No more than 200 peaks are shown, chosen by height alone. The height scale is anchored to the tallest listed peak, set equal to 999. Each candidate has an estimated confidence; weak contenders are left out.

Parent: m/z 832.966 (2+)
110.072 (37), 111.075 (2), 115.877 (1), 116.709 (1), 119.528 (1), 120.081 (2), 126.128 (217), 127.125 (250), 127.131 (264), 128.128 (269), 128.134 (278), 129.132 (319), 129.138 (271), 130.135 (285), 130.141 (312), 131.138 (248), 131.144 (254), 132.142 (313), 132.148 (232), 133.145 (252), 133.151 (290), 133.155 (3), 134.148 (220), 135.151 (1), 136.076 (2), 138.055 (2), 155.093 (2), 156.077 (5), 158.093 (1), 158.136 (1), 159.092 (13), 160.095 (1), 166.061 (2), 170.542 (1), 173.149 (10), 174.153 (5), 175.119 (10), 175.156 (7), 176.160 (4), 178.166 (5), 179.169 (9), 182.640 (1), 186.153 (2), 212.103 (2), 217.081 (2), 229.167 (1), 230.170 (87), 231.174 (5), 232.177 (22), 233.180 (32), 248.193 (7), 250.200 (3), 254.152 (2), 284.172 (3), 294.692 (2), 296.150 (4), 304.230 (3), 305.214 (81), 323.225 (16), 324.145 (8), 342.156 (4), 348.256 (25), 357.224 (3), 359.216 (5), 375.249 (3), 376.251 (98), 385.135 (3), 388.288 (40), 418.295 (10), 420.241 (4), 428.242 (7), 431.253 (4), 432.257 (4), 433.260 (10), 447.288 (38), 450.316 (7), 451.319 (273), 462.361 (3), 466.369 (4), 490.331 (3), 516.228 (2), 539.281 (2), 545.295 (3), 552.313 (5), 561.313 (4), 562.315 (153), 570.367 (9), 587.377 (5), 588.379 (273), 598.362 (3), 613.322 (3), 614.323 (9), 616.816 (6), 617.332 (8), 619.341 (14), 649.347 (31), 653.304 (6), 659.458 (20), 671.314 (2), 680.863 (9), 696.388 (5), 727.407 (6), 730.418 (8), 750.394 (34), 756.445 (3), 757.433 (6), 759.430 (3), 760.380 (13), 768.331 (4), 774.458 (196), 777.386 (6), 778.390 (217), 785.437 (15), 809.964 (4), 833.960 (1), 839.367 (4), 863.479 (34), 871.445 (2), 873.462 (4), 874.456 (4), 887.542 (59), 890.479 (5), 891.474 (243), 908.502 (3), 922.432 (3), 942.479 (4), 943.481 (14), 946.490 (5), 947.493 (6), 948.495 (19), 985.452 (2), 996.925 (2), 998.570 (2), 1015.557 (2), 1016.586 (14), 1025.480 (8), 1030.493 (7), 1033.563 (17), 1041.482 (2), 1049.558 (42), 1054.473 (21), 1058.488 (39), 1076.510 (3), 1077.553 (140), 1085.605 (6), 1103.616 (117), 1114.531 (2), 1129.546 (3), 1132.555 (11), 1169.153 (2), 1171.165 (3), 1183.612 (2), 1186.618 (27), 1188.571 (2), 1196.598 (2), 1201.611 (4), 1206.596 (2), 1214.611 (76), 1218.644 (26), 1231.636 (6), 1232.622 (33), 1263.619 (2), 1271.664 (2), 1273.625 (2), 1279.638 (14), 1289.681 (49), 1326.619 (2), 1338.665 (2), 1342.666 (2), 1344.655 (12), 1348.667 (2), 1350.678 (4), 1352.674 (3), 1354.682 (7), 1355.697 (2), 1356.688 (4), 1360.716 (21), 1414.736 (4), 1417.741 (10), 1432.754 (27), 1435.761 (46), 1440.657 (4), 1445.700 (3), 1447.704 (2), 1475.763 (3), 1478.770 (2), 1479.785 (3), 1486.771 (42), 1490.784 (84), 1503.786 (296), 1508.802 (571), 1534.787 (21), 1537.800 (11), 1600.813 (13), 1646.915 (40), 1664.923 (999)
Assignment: [TMTpro]-AADSEIWHK[TMTpro]
Match confidence: 0.99
Lower-ranked matches: none close
Mods: a TMTpro tag on the N-terminus and a TMTpro tag on K9 | Chemical formula: C63[13C]14H119N15[15N]4O21 | Calculated mass: 1663.9179 Da | Share of listed intensity explained: 79% | Backbone bonds with an ion: 8 of 8 | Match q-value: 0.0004 | Protein's organism: Python bivittatus | Neutral mass: 1663.917 Da | Order not fixed by the main ion series: none
Fragment assignments: p (1664.923); tag reporter (129.132); tag reporter (132.142); tag reporter (130.141); tag reporter (133.151); tag reporter (130.135); tag reporter (128.134); y1 (451.319); y2 (588.379); tag reporter (129.138); tag reporter (128.128); tag reporter (127.131); tag reporter (131.144); tag reporter (133.145); tag reporter (127.125); tag reporter (131.138); b6 (891.474); tag reporter (132.148); tag reporter (134.148); b5 (778.390); tag reporter (126.128); y3 (774.458); b3 (562.315); b7 (1077.553); y6 (1103.616); b1 (376.251); tag ion (305.214); b8 (1214.611); y4 (887.542); y8 (1289.681); a7 (1049.558); b2 (447.288); Imm-H (110.072); a5 (750.394); a6 (863.479); b4 (649.347); a8 (1186.618); y7 (1218.644); a1 (348.256); y5 (1016.586); Imm-W (159.092); b5-H2O (760.380); y2-H2O (570.367); int WH (324.145); y6-H2O (1085.605); y3-NH3 (757.433); y6++ (552.313); y7-NH3 (1201.611); b6-H2O (873.462); int WH-CO (296.150); tag reporter (133.155); y3-H2O (756.445); b8-H2O (1196.598); y5-H2O (998.570); y8-H2O (1271.664); Imm-H iso1 (111.075); int SE (217.081); tag reporter (135.151); Imm-W iso1 (160.095)

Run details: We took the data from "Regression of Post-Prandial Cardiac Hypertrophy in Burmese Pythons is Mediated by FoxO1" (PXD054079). The sample material stems from Python bivittatus. Recorded for this sample: material: heart ventricle tissue; mixed: pooled feeding timepoints (TMT multiplex). Digested with trypsin. The instrument in this experiment was Q Exactive HF-X. These are deconvoluted peaks, so an ion of higher charge, the precursor included, can appear at its 1+ m/z.